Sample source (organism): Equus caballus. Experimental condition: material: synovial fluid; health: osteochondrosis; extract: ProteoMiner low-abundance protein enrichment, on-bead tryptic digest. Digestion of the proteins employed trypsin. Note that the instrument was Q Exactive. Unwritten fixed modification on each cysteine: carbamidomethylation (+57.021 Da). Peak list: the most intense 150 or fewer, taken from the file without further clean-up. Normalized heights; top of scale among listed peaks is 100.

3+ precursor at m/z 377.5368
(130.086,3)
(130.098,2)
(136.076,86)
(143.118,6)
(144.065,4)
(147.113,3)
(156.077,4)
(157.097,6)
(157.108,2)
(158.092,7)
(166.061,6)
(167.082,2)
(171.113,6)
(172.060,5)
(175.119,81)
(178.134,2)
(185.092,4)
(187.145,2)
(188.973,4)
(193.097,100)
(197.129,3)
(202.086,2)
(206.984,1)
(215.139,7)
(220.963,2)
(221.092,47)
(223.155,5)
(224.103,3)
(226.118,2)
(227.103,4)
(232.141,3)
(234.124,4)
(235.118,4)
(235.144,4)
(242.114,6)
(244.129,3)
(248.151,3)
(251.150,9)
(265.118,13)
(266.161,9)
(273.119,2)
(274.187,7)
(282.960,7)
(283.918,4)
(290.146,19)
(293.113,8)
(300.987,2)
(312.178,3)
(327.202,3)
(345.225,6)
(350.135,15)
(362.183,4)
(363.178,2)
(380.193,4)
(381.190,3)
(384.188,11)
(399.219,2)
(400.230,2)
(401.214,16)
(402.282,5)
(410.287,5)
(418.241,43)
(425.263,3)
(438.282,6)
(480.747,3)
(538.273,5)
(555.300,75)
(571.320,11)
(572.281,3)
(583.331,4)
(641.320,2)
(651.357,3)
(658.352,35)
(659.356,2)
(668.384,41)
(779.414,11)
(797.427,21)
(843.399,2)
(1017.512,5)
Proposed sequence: LGYELHKDR
P(correct): 0.99
Next best: none
Modifications: none
Molecular formula: C50H79N15O15
Monoisotopic mass: 1129.5880 Da
Precursor mass error: +0.5 ppm
Share of listed intensity explained: 75%
Protein's organism: Equus caballus
Measured neutral mass: 1129.589 Da
Order taken from the database: none
Identified fragments: internal GY-28 at 193.097, imm Y at 136.076, y1 at 175.119, y4 at 555.300, internal GY at 221.092, y3 at 418.241, y5 at 668.384, y6 at 797.427, y2 at 290.146, y3-17 at 401.214, internal GYE at 350.135, internal YE-28 at 265.118, y6-18 at 779.414, internal HK at 266.161, internal LH at 251.150, internal YE at 293.113, y1-17 at 158.092, a2 at 143.118, b2 at 171.113, y8 at 1017.512, y4-17 at 538.273, internal LH-28 at 223.155, internal ELH-18 at 362.183, internal ELH at 380.193, internal HKD at 381.190, y5-17 at 651.357, y7^2+ at 480.747, internal KD at 244.129, y1-18 at 157.108, y6^2+ at 399.219, y2-17 at 273.119, y3-18 at 400.230